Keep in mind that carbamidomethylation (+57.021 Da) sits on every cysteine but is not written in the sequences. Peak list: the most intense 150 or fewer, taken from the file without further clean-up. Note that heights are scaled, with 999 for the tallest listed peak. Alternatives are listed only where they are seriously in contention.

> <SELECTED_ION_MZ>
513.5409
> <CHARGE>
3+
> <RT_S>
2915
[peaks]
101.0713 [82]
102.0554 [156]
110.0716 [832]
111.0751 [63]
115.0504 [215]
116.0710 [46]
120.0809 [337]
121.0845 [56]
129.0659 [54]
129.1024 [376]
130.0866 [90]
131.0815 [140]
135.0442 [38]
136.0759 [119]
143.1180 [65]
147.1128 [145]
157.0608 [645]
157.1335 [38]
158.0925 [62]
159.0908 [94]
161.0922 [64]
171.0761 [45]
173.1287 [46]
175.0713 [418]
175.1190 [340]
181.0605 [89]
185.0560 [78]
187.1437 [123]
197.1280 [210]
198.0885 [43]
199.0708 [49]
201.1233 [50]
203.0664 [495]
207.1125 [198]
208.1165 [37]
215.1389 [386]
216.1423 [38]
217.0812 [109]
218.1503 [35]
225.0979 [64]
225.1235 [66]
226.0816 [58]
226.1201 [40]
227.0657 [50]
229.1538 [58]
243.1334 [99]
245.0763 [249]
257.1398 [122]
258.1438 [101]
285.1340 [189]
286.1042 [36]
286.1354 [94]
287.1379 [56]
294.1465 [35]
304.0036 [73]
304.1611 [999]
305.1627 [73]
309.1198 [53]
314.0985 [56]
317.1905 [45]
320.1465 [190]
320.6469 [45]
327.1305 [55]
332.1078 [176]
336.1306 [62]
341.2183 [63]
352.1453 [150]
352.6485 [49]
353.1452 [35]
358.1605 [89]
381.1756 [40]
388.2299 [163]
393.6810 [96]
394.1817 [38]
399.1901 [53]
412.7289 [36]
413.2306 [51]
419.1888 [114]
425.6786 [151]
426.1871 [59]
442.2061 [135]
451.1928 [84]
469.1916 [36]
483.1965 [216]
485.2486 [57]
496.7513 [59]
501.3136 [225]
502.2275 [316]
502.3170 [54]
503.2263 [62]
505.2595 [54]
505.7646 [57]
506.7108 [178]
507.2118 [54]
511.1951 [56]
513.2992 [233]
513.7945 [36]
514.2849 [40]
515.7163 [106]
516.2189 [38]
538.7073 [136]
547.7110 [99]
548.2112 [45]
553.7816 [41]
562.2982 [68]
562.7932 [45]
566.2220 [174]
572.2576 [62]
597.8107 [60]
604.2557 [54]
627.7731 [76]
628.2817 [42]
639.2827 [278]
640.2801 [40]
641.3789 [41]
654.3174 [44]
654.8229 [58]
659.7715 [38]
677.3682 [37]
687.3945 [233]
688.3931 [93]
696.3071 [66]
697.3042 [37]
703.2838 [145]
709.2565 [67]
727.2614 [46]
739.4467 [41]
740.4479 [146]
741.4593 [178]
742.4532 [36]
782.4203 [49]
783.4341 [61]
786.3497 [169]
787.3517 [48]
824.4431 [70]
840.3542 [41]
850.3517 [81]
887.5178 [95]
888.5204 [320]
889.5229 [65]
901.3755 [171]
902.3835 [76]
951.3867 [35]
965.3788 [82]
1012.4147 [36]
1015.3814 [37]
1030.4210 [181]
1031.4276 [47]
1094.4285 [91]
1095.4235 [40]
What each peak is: y1 = 175.12, y2 = 304.16, y3 = 419.19, y4 = 566.22, y5 = 703.28, y5++ = 352.15, y6 = 850.35, y6++ = 425.68, y7 = 965.38, y7++ = 483.20, y8 = 1094.43, y8++ = 547.71, y9++ = 604.26, b2 = 203.07, b3 = 332.11, y1-NH3 = 158.09, y4-CH4SO = 502.23, y4-H2O = 548.21, y5-CH4SO = 639.28, y5-CH4SO++ = 320.15, y6-CH4SO = 786.35, y6-CH4SO++ = 393.68, y7-CH4SO = 901.38, y7-CH4SO++ = 451.19, y8-CH4SO = 1030.42, y8-CH4SO++ = 515.72, y8-H2O++ = 538.71, y9-CH4SO++ = 572.26, y10-H2O++ = 659.77, b2-H2O = 185.06, b3-H2O = 314.10, a2 = 175.07, int DEI = 358.16, imm. E = 102.06, imm. H = 110.07, imm. F = 120.08, imm. H isotope = 111.08, imm. F isotope = 121.08, y2 isotope = 305.16, y5-CH4SO++ isotope = 320.65, y5++ isotope = 352.65, y6-CH4SO++ isotope = 394.18, y4-CH4SO isotope = 503.23, y8-CH4SO++ isotope = 516.22, y5-CH4SO isotope = 640.28, y6-CH4SO isotope = 787.35, y7-CH4SO isotope = 902.38, y8-CH4SO isotope = 1031.43, y8 isotope = 1095.42
Leading candidate: SDEIEDFHM(+15.99)DER
How sure: 99%
Could also be: none
Formula: C62H91N17O27S
Explained intensity: 46%
Cleavages seen: 10 of 11
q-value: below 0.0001
Protein match: Competence/damage-inducible domain-containing protein (HCBAA847_2010, A0AAI8MP95)
Taxon: Helicobacter cinaedi
Stretches of unproven order: S1-D2

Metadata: Source organism: Helicobacter cinaedi CCUG 18818 = ATCC BAA-847. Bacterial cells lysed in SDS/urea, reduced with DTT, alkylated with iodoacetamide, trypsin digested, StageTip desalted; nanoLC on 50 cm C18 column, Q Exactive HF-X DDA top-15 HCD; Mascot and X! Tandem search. The sample: strain: ATCC BAA-847. enzyme=trypsin.